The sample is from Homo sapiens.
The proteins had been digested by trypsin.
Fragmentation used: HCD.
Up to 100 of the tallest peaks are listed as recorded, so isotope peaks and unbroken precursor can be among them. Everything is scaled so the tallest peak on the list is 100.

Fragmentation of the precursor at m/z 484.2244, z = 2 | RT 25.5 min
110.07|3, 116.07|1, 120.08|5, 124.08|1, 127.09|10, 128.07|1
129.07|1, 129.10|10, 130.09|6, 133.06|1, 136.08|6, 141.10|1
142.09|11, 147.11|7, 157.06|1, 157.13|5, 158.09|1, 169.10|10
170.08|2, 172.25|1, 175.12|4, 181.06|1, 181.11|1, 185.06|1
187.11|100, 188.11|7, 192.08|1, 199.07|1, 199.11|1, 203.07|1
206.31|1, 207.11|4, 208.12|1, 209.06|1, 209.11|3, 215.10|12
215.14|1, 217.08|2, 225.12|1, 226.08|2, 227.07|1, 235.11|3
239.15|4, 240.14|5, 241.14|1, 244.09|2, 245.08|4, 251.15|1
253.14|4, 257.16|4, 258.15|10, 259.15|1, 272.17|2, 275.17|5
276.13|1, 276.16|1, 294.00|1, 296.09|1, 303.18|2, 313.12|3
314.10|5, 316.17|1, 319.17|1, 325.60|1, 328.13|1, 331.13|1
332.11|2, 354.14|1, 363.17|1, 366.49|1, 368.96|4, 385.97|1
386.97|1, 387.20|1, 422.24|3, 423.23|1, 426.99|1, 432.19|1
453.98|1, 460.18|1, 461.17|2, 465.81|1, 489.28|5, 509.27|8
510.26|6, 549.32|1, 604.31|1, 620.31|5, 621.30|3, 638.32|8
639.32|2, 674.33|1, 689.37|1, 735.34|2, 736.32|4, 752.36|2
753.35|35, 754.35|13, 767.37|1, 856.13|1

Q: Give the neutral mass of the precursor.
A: With 1.00728 as the proton mass, (m/z − 1.00728) × 2 = 966.434 Da.

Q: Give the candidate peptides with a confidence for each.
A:
1. DVDQ[+0.9840]SFQK, probability 0.99

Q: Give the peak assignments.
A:
120.08	immonium F
129.10	y1-18
130.09	y1-17
147.11	y1
187.11	a2
188.11	a2+i
199.07	int Q[+0.9840]S-18
207.11	int SF-28
208.12	int SF-28+i
215.10	b2
217.08	int Q[+0.9840]S
235.11	int SF
245.08	int DQ[+0.9840]
257.16	y2-18
258.15	y2-17
259.15	y2-17+i
275.17	y2
276.13	int FQ
314.10	int DQ[+0.9840]S-18
332.11	int DQ[+0.9840]S
363.17	int SFQ
422.24	y3
509.27	y4
620.31	y5-18
621.30	y5-17
638.32	y5
639.32	y5+i
735.34	y6-18
736.32	y6-17
753.35	y6
754.35	y6+i